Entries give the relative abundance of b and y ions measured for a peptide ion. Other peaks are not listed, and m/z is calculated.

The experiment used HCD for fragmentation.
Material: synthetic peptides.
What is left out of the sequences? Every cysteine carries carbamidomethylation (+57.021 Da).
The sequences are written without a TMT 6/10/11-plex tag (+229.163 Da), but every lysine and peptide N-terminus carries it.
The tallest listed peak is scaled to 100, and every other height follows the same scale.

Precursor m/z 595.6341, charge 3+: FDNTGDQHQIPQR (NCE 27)
BEGIN PEAKS
1007.463,21 <b7>;
879.405,50 <b6>;
805.892,7 <b12++>;
778.432,14 <y6>;
693.336,50 <b10++>;
647.318,7 <y11++>;
641.373,36 <y5>;
636.794,64 <b9++>;
590.297,100 <y10++>;
572.765,29 <b8++>;
513.314,21 <y4>;
492.266,7 <b2>;
453.749,29 <y7++>;
400.230,64 <y3>;
389.720,21 <y6++>;
175.119,7 <y1>
END PEAKS

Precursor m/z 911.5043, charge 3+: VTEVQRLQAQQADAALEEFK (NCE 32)
BEGIN PEAKS
1222.652,5 <y9>;
1202.637,14 <y19++>;
1151.615,9 <y8>;
1105.584,14 <b18++>;
1041.063,14 <b17++>;
1036.588,32 <y7>;
976.542,18 <b16++>;
965.551,14 <y6>;
920.000,32 <b15++>;
894.513,23 <y5>;
884.481,27 <b14++>;
848.963,100 <b13++>;
791.449,14 <b12++>;
781.429,32 <y4>;
755.931,18 <b11++>;
691.901,9 <b10++>;
658.397,9 <b4>;
652.387,23 <y3>;
592.353,9 <b8++>;
559.329,14 <b3>;
523.344,32 <y2>;
471.782,9 <b6++>;
430.286,5 <b2>;
376.276,27 <y1>;
329.239,23 <b1>
END PEAKS

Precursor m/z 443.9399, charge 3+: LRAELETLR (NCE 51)
BEGIN PEAKS
941.562,2 <b6>;
831.457,6 <y7>;
812.519,2 <b5>;
760.420,3 <y6>;
699.435,9 <b4>;
631.377,9 <y5>;
570.393,2 <b3>;
518.293,12 <y4>;
499.355,1 <b2>;
471.285,5 <b6++>;
406.763,3 <b5++>;
389.251,17 <y3>;
350.221,45 <b4++>;
343.254,38 <b1>;
288.203,13 <y2>;
285.700,4 <b3++>;
250.181,21 <b2++>;
175.119,100 <y1>
END PEAKS

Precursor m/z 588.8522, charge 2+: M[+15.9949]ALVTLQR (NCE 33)
BEGIN PEAKS
1002.586,15 <b7>;
874.527,13 <b6>;
800.499,86 <y7>;
761.443,33 <b5>;
729.462,27 <y6>;
660.395,25 <b4>;
616.378,19 <y5>;
561.327,28 <b3>;
517.309,19 <y4>;
448.243,12 <b2>;
416.262,12 <y3>;
377.206,18 <b1>;
303.178,7 <y2>;
175.119,100 <y1>
END PEAKS

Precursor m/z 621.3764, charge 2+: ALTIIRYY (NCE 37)
BEGIN PEAKS
941.545,32 <y7>;
828.461,24 <y6>;
741.507,34 <b5>;
727.414,10 <y5>;
628.423,100 <b4>;
614.330,9 <y4>;
530.839,7 <b7++>;
515.339,61 <b3>;
501.246,8 <y3>;
449.308,68 <b6++>;
414.291,22 <b2>;
345.145,17 <y2>;
301.207,30 <b1>;
182.081,7 <y1>
END PEAKS

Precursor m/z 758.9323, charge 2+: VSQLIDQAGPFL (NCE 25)
BEGIN PEAKS
1385.763,2 <b11>;
1141.641,100 <b9>;
1084.620,78 <b8>;
1013.583,43 <b7>;
885.524,25 <b6>;
770.497,41 <b5>;
747.367,5 <y7>;
657.413,21 <b4>;
632.340,4 <y6>;
544.329,9 <b3>;
504.282,17 <y5>;
433.245,56 <y4>;
376.223,90 <y3>;
329.239,6 <b1>;
279.170,17 <y2>
END PEAKS

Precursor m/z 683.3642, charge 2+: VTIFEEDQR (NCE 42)
BEGIN PEAKS
1063.551,9 <b7>;
1037.490,10 <y8>;
948.524,4 <b6>;
936.442,4 <y7>;
823.358,5 <y6>;
819.481,14 <b5>;
690.439,17 <b4>;
676.290,2 <y5>;
547.247,7 <y4>;
543.370,28 <b3>;
430.286,33 <b2>;
418.204,5 <y3>;
329.239,23 <b1>;
303.178,100 <y2>;
175.119,21 <y1>
END PEAKS

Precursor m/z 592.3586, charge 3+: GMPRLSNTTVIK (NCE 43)
BEGIN PEAKS
1399.793,1 <b11>;
1286.709,3 <b10>;
1187.640,3 <b9>;
1104.683,2 <y8>;
1086.593,2 <b8>;
991.599,4 <y7>;
985.545,2 <b7>;
904.567,2 <y6>;
871.502,1 <b6>;
790.524,5 <y5>;
744.942,1 <y11++>;
700.400,4 <b11++>;
689.476,15 <y4>;
679.422,4 <y10++>;
671.386,3 <b4>;
643.858,12 <b10++>;
594.324,26 <b9++>;
588.428,25 <y3>;
543.800,6 <b8++>;
515.285,3 <b3>;
493.276,5 <b7++>;
489.360,73 <y2>;
436.255,3 <b6++>;
418.232,71 <b2>;
392.739,1 <b5++>;
376.276,100 <y1>;
336.197,22 <b4++>;
287.192,27 <b1>
END PEAKS

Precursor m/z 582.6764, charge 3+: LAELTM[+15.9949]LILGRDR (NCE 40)
BEGIN PEAKS
904.501,15 <b6>;
842.521,12 <y7>;
757.466,45 <b5>;
729.437,21 <y6>;
656.418,55 <b4>;
616.353,15 <y5>;
543.334,100 <b3>;
503.268,15 <y4>;
421.764,15 <y7++>;
414.291,27 <b2>;
365.222,12 <y6++>;
343.254,21 <b1>;
308.680,9 <y5++>;
290.146,12 <y2>;
175.119,100 <y1>
END PEAKS

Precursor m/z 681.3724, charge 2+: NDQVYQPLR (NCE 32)
BEGIN PEAKS
1187.626,28 <b8>;
1074.542,5 <b7>;
1018.532,23 <y8>;
977.489,96 <b6>;
903.505,90 <y7>;
849.430,50 <b5>;
775.446,15 <y6>;
686.367,65 <b4>;
676.378,20 <y5>;
587.299,38 <b3>;
513.314,10 <y4>;
459.240,100 <b2>;
385.256,29 <y3>;
344.213,17 <b1>;
288.203,2 <y2>;
175.119,65 <y1>
END PEAKS

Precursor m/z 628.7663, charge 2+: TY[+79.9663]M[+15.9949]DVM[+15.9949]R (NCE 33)
BEGIN PEAKS
1082.414,8 <b6>;
935.378,26 <b5>;
836.310,72 <b4>;
721.283,3 <b3>;
574.248,13 <b2>;
421.223,100 <y3>;
331.218,8 <b1>;
322.154,10 <y2>;
175.119,71 <y1>
END PEAKS

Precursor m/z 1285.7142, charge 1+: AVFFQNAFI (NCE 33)
BEGIN PEAKS
1154.620,17 <b8>;
1007.551,45 <b7>;
936.514,59 <b6>;
822.471,55 <b5>;
694.413,63 <b4>;
547.344,100 <b3>;
400.276,91 <b2>;
301.207,57 <b1>;
279.170,2 <y2>
END PEAKS